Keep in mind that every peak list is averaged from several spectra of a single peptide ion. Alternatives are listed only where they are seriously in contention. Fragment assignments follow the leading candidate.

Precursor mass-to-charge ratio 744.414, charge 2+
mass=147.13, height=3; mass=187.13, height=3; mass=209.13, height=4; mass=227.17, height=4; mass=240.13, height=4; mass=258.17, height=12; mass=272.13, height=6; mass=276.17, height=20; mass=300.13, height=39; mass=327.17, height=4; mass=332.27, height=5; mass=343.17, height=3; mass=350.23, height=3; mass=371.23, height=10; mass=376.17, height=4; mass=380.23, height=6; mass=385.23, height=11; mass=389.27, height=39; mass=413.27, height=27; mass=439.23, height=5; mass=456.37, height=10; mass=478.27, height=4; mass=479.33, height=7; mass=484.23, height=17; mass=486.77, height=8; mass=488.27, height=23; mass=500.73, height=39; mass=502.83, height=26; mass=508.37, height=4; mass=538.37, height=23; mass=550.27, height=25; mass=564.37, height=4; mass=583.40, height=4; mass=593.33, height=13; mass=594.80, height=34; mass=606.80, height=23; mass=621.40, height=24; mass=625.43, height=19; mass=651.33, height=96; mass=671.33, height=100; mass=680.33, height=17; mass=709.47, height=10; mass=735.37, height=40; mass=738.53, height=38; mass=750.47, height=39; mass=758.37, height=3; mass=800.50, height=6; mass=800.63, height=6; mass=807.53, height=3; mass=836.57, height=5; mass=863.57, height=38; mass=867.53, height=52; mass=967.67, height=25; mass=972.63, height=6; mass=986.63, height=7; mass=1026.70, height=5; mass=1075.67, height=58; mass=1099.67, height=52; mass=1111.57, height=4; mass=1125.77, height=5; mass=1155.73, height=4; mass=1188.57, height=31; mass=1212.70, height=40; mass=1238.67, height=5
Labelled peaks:
y1 147.13
b2 187.13
y2-18 258.17
a3 272.13
y2 276.17
b3 300.13
y3-18 371.23
a4 385.23
y3 389.27
b4 413.27
a5 456.37
b5 484.23
y4 488.27
b9^2+ 500.73
y8^2+ 502.83
y9^2+ 538.37
b10^2+ 550.27
a6 593.33
y10^2+ 594.80
b11^2+ 606.80
b6 621.40
y5 625.43
y11^2+ 651.33
b12^2+ 671.33
parent-18^2+ 735.37
y6 738.53
b7 750.47
b8 863.57
y7 867.53
a9 972.63
y8-18 986.63
y9 1075.67
b10 1099.67
y10 1188.57
b11 1212.70
Call: ADILAHEIHVLEK (0.99)
Modified residues: none | Monoisotopic mass: 1486.8144 Da | Order taken from the database: A1-D2

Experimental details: Organism: Rattus norvegicus. The experiment used CID for fragmentation. Fragment tolerance: 0.5 m/z.